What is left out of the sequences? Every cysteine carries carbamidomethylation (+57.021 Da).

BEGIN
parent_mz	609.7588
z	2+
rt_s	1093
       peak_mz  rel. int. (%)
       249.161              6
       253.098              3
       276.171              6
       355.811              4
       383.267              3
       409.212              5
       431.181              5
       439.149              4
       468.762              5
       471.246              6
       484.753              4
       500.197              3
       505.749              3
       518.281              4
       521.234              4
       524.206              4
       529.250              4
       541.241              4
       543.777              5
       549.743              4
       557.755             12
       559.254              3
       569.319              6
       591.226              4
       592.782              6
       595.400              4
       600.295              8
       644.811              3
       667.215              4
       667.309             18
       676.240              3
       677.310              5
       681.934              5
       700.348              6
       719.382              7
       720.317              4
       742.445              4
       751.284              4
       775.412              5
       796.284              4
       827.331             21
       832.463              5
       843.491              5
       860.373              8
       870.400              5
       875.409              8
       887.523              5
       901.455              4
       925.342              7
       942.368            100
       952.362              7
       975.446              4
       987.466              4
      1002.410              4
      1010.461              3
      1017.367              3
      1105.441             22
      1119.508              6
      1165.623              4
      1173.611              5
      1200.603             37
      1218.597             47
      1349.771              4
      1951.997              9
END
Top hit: LYDCDEFTR
Assignment confidence: 99%
Modified residues: only the fixed ones | Matched intensity: 35% | Bond coverage: 6 of 8 | Taxon: Phytophthora nicotianae | Precursor neutral mass: 1217.503 Da | Order not shown by the fragments: D5-E6, T8-R9
Fragment ions:
y7+ 942.368
y8+ 1105.441
y6+ 827.331
y5+ 667.309
b7-H2O+ 925.342
a2+ 249.161
y2+ 276.171
b6+ 796.284

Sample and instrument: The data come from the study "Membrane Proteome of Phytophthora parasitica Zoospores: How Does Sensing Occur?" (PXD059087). The origin of the sample is Phytophthora nicotianae. Experimental condition: material: zoospore flagella membrane fraction; time: zoospore stage; medium: V8 liquid medium, then 2% water agar for 7 days, zoospores released in water; extract: membrane-enriched (Mem-PER), SDS-PAGE gel band in-gel tryptic digest. Digestion of the proteins employed trypsin. Data acquired on timsTOF Pro.